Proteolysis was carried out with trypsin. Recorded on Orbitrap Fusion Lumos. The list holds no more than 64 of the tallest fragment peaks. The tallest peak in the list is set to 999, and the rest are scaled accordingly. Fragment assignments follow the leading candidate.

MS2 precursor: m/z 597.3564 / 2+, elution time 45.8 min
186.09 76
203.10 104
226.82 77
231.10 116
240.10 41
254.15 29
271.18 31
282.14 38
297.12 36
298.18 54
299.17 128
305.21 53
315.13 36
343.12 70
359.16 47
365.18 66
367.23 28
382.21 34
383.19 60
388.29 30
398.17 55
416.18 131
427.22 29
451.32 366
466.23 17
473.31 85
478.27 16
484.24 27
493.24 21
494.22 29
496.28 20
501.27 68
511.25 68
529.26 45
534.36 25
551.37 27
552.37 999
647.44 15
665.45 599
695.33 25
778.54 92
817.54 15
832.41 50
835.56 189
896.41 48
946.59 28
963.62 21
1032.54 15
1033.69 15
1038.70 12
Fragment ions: y2 552.37 | y3 665.45 | y1 451.32 | y5 835.56 | b4 416.18 | QGL internal 299.17 | b2 231.10 | a2 203.10 | y4 778.54 | y6-H2O^2 473.31 | QG internal 186.09 | a5 501.27 | b5-H2O 511.25 | b4-H2O 398.17 | tag ion 305.21 | b3 359.16 | b5 529.26 | EQG internal 315.13 | EQG-H2O internal 297.12 | y6-NH3 946.59 | y2-H2O 534.36 | y6 963.62 | y3-H2O 647.44 | y5-H2O 817.54
Top hit: TEQGLITK[TMTpro]
Probability correct: 99%
Not ruled out: none close
Mods: a TMTpro tag on K8
Elemental formula: C46[13C]7H93N11[15N]2O17
Theoretical neutral mass: 1192.6988 Da
Explained intensity: 79%
Backbone bonds with an ion: 6 of 7
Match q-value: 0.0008
From protein: Putative outer membrane protein (yiaD, Q6MJK7)
Location: 90-97
Species: Bdellovibrio bacteriovorus